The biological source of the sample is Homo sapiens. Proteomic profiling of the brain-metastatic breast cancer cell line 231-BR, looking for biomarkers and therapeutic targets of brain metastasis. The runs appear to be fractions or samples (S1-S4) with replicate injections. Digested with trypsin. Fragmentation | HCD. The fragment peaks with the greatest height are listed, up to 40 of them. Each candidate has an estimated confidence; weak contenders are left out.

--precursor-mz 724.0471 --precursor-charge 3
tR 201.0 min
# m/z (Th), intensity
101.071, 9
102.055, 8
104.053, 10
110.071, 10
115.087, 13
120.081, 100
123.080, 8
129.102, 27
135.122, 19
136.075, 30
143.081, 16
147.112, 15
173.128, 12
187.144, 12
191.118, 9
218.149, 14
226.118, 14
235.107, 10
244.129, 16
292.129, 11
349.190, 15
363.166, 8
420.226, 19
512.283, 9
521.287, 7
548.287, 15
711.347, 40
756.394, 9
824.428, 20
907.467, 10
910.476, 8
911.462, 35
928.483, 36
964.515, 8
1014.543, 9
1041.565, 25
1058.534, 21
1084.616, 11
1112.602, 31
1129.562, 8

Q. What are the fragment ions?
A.
- 101.071: imm(Q)
- 102.055: imm(E)
- 104.053: imm(M)
- 115.087: a_2
- 120.081: imm(F)
- 129.102: y_1-H2O
- 136.075: imm(Y)
- 143.081: b_2
- 147.112: y_1
- 218.149: y_2
- 226.118: b_3-H2O
- 235.107: internal-FS
- 244.129: b_3
- 292.129: internal-YQ
- 349.190: y_3
- 363.166: internal-YQA
- 420.226: y_4
- 512.283: b_11-H2O++
- 521.287: b_11++
- 548.287: y_5
- 711.347: y_6
- 824.428: y_7
- 907.467: y_17++
- 910.476: b_10-H2O
- 911.462: y_8
- 928.483: b_10
- 1041.565: b_11
- 1058.534: y_9
- 1112.602: b_12
- 1129.562: y_10

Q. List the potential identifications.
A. AATLAERSAGLAFSLYQAMAK
Chance of being right: 99%
Other possibilities: none